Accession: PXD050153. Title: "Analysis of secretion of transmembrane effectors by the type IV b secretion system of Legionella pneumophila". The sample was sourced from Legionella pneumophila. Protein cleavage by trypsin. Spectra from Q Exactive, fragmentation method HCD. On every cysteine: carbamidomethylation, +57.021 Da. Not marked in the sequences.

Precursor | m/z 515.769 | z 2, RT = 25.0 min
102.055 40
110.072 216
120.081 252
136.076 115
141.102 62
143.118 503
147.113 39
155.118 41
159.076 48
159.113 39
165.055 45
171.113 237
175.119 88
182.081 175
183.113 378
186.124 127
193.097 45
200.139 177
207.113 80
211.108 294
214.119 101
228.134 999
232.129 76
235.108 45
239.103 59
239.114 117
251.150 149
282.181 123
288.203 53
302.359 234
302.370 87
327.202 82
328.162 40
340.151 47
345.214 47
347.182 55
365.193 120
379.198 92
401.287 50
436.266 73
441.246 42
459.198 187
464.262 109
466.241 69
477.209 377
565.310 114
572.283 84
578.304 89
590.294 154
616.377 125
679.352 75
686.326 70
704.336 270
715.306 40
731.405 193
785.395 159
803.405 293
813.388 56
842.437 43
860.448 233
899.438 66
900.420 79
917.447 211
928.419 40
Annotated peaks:
mz,ion
182.081,y1
239.103,y2
340.151,y3
477.209,y4
590.294,y5
704.336,y6
803.405,y7
917.447,y8
228.134,b2
327.202,b3
441.246,b4
459.198,y4-H2O
572.283,y5-H2O
686.326,y6-H2O
785.395,y7-H2O
899.438,y8-H2O
900.420,y8-NH3
211.108,b2-NH3
200.139,a2
159.076,int. TG
186.124,int. NV-CO
214.119,int. NV
239.114,int. HT
251.150,int. LH
328.162,int. NVN
365.193,int. NLH
464.262,int. VNLH
466.241,int. NLHT
110.072,imm. H
136.076,imm. Y
Putative peptide: LNVNLHTGY
Confidence in the match: firm, 99%
Modified residues: none | Chemical formula: C46H71N13O14 | Calculated monoisotopic mass: 1029.5243 Da | Explained intensity: 57% | Backbone bonds with an ion: 8 of 8 | Observed mass: 1029.523 Da | Cleavage: one end was not made by the enzyme | Residues the ladder does not order: none